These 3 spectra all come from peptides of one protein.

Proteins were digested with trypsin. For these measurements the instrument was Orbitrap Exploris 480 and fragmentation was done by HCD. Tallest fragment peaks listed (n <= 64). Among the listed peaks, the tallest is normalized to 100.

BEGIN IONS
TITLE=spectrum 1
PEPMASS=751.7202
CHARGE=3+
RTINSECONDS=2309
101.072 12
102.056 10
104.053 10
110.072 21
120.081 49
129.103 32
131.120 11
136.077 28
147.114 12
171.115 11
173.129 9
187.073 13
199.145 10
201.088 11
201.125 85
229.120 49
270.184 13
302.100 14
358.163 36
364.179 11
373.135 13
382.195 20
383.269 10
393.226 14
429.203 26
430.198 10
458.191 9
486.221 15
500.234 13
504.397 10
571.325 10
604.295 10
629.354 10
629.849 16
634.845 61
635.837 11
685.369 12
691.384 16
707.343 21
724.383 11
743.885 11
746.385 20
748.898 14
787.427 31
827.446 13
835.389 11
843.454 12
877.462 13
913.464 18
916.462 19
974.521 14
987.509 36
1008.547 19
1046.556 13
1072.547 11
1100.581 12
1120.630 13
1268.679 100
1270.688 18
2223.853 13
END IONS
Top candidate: DIEAAADADLPALAEGTHVFAR (90%)
Annotation: y3 at 393.23; y5 at 629.35; y7 at 787.43; y8 at 916.46; y9 at 987.51; y10 at 1100.58; y12 at 1268.68; y12^2 at 634.85; y13^2 at 691.38; y14^2 at 748.90; y17^2 at 877.46; b2 at 229.12; b3 at 358.16; b4 at 429.20; b5 at 500.23; a2 at 201.13; internal-AD at 187.07; internal-EA at 201.09; internal-DAD at 302.10; internal-ADAD at 373.14; imm. E at 102.06; imm. H at 110.07; imm. F at 120.08
Likely also present: VVAIIGPTLSQQAFAANPIADR (3+), giving b2 at 199.15; b3 at 270.18; b4 at 383.27; y5 at 571.33; y6 at 685.37

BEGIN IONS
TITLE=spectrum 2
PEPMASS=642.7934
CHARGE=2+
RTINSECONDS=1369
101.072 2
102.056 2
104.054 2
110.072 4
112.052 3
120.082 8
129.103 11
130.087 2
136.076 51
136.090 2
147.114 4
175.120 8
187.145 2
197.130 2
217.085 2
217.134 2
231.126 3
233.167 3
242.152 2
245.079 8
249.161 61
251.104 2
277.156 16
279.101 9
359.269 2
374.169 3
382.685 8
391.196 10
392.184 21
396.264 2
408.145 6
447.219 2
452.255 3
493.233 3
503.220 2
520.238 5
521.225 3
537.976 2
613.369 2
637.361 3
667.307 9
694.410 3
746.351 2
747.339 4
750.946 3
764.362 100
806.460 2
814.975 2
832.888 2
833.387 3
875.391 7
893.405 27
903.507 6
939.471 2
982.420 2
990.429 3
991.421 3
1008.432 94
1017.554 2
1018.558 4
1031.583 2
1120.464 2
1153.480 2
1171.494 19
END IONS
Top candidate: LYDEPFESER (99%)
Annotation: y1 at 175.12; y3 at 391.20; y4 at 520.24; y5 at 667.31; y6 at 764.36; y6^2 at 382.69; y7 at 893.41; y8 at 1008.43; y9 at 1171.49; b2 at 277.16; b3 at 392.18; b4 at 521.23; y6-H2O at 746.35; y7-H2O at 875.39; y8-H2O at 990.43; y9-H2O at 1153.48; b3-H2O at 374.17; b4-H2O at 503.22; b6-H2O at 747.34; a2 at 249.16; a4 at 493.23; internal-ES at 217.09; internal-DE at 245.08; internal-YD-CO at 251.10; internal-YD at 279.10; internal-YDE at 408.15; imm. E at 102.06; imm. F at 120.08; imm. Y at 136.08

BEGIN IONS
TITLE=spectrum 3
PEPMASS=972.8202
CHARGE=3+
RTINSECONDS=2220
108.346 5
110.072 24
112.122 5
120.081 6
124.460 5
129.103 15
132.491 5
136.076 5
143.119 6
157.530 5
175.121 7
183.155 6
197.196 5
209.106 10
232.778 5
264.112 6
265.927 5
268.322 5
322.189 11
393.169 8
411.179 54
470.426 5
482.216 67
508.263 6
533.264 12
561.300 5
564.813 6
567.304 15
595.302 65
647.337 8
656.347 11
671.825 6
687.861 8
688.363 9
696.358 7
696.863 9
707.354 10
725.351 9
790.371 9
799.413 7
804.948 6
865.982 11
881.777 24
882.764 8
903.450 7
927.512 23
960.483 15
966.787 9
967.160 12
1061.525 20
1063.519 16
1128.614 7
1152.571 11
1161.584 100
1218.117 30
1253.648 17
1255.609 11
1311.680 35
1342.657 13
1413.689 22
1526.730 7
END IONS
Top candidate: SWHALPVNDALDALASGHTGLAADEAASR (99%)
Annotation: y1 at 175.12; y5 at 533.26; y8 at 790.37; y9 at 903.45; y10 at 960.48; y11 at 1061.53; y13 at 1255.61; y14 at 1342.66; y14^2 at 671.83; y15 at 1413.69; y15^2 at 707.35; y16 at 1526.73; y17^2 at 799.41; y22^2 at 1063.52; y24^2 at 1161.58; y25^2 at 1218.12; y26^2 at 1253.65; y27^3 at 881.78; b3 at 411.18; b4 at 482.22; b5 at 595.30; y24-H2O^2 at 1152.57; b3-H2O at 393.17; a5 at 567.30; parent-NH3^3 at 967.16; internal-HA at 209.11; internal-HAL at 322.19; imm. H at 110.07

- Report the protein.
  Carbonate dehydratase (C3Y92_15405, A0A4P6HMV4, Solidesulfovibrio carbinolicus).

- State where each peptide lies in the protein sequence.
  SWHALPVNDALDALASGHTGLAADEAASR (9-37), LYDEPFESER (422-431), DIEAAADADLPALAEGTHVFAR (575-596).

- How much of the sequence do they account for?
  The peptides cover 61 of the 886 residues, i.e. 7%.